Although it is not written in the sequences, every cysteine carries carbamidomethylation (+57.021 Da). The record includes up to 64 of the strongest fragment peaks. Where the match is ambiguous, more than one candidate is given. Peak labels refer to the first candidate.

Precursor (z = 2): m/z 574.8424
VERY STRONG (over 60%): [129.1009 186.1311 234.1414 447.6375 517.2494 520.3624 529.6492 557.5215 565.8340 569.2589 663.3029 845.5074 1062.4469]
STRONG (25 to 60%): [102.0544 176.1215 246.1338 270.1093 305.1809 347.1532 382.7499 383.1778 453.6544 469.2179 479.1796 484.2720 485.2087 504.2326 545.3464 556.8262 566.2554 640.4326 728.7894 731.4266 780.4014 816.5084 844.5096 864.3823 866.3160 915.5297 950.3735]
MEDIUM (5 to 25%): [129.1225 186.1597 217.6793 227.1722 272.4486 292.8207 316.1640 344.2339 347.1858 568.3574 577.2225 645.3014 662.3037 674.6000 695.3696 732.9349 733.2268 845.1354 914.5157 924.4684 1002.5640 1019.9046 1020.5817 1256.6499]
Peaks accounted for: 129.1009 y1-H2O, 234.1414 y2, 305.1809 y3, 565.8340 p-H2O 2+, 568.3574 b5, 695.3696 y6, 731.4266 b6, 816.5084 a7, 844.5096 b7, 915.5297 b8, 1002.5640 b9
Match: RAILNYIASK [0.99]
PTMs: none; Chemical formula: C52H89N15O14; Precursor error: -1.0 ppm; Share of listed intensity explained: 21%; Cleavages seen: 6 of 9; Observed mass: 1147.670 Da; Cleavage: one end was not made by the enzyme; Order taken from the database: R1-L4

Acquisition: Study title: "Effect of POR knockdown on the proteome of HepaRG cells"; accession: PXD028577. The sample originates from Homo sapiens. Protease for the digest: trypsin. MS instrument: 6550 iFunnel Q-TOF LC/MS.